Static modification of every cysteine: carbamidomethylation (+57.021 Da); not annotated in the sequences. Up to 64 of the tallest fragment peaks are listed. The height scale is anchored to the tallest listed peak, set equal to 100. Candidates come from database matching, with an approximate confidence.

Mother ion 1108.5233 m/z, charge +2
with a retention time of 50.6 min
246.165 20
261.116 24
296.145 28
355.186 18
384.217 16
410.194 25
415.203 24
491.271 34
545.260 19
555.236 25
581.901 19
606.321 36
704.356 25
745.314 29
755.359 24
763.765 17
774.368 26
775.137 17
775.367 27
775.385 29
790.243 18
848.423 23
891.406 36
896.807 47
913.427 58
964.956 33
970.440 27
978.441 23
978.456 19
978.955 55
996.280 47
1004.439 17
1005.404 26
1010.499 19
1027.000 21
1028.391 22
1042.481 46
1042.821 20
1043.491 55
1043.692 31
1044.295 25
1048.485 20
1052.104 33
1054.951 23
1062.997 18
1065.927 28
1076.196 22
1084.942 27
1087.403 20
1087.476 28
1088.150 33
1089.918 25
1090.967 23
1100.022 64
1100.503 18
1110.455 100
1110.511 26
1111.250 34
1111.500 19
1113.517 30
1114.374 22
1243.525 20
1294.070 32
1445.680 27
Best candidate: unknown

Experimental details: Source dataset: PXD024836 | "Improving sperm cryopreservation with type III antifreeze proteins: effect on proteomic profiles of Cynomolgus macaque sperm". Experimental condition: organism: Macaca fascicularis; material: sperm. Proteolysis: trypsin. For these measurements the instrument was timsTOF Pro.